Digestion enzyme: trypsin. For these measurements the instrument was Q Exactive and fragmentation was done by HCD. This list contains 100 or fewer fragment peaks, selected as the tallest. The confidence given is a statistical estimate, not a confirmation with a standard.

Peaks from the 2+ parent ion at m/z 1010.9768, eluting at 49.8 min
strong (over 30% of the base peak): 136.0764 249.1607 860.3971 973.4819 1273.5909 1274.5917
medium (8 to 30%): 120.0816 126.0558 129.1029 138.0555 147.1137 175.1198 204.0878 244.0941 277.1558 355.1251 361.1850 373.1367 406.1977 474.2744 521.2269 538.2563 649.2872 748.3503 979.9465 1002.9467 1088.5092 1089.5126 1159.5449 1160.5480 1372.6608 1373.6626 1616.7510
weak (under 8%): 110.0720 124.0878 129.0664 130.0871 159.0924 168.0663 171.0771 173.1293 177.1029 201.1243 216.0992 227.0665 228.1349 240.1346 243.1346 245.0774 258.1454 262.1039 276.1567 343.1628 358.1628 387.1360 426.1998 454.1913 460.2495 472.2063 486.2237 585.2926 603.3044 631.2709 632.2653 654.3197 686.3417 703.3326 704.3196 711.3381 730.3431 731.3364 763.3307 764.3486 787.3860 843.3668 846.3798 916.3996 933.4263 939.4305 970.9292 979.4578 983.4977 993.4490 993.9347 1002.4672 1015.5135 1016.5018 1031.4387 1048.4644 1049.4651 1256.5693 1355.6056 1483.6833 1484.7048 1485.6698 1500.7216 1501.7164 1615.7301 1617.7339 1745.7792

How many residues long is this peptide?
Peptide length = 16 residues.

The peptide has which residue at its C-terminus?
That is arginine (R).

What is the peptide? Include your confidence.
YLEDQVNADLPC[Carbamidomethyl]EIE[Carbamidomethyl]R
Assignment confidence: 90%
Other contenders: -

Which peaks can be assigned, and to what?
y1 = 175.1198; y2 = 361.1850; y3 = 474.2744; y6 = 860.3971; y7 = 973.4819; y8 = 1088.5092; y9 = 1159.5449; y10 = 1273.5909; y11 = 1372.6608; y12 = 1500.7216; b2 = 277.1558; b3 = 406.1977; b4 = 521.2269; b5 = 649.2872; b6 = 748.3503; b9 = 1048.4644; y6-NH3 = 843.3668; y10-NH3 = 1256.5693; y12-NH3 = 1483.6833; b5-H2O = 631.2709; b5-NH3 = 632.2653; b6-H2O = 730.3431; b9-NH3 = 1031.4387; a2 = 249.1607; p-NH3²⁺ = 1002.4672; int. DQ-CO = 216.0992; int. ED-H2O = 227.0665; int. QV = 228.1349; int. LE = 243.1346; int. DQ = 244.0941; int. ED = 245.0774; int. DQV = 343.1628; int. EDQ-H2O = 355.1251; int. LED = 358.1628; int. EDQ = 373.1367; int. PC[Carbamidomethyl]E = 387.1360; int. EDQV = 472.2063; int. LEDQ = 486.2237; Imm-Y = 136.0764; y8+i = 1089.5126; y9+i = 1160.5480; y10+i = 1274.5917; y11+i = 1373.6626; y12+i = 1501.7164

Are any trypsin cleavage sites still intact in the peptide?
No missed sites.

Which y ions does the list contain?
y1, y2, y3, y6, y7, y8, y9, y10, y11 and y12.

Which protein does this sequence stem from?
Phosphoenolpyruvate carboxykinase, cytosolic [GTP] (PCK1, P35558), residues 595 to 610.

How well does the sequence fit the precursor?
Theory gives m/z 1010.9677; the error is then +9.0 ppm.